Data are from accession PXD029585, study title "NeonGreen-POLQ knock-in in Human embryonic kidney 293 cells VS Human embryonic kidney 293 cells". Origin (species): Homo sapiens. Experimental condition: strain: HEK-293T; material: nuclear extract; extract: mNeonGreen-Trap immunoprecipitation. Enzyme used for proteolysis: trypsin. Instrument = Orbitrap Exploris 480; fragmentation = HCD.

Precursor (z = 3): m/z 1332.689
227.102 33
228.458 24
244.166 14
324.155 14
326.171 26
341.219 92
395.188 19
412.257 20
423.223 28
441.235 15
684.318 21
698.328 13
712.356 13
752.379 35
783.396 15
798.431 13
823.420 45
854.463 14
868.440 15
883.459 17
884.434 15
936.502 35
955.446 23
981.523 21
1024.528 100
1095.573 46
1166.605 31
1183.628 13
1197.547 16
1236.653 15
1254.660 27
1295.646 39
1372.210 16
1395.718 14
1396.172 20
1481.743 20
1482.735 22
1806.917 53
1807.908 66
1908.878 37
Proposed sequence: VSIVASPEASLEAPPEVSLEALPEVSVEAAPEGSLEAPPK
Certainty: good
Modifications: none
Chemical formula: C177H287N41O63
Calculated mass: 3995.0514 Da
Backbone bonds with an ion: 13 of 39
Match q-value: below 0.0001
From protein: MAP7 domain-containing protein 3 (MAP7D3, Q8IWC1)
Residues whose order the peaks leave open: V1-A9, S10-E12, P14-L22, P23-V25, S26-V27, P31-E32, G33-E36, P39-K40
Fragment assignments: 1024.528 y10, 341.219 y3, 1807.908 y18 iso1, 1806.917 y18, 1095.573 y11, 1295.646 y13, 227.102 internal-PE, 1166.605 y12, 423.223 internal-PPEV, 1254.660 b13, 326.171 internal-PEV, 1482.735 y15 iso1, 412.257 y4, 1481.743 y15, 1236.653 b13-H2O, 324.155 internal-PPE, 244.166 y2, 854.463 b9, 1183.628 b12, 798.431 y8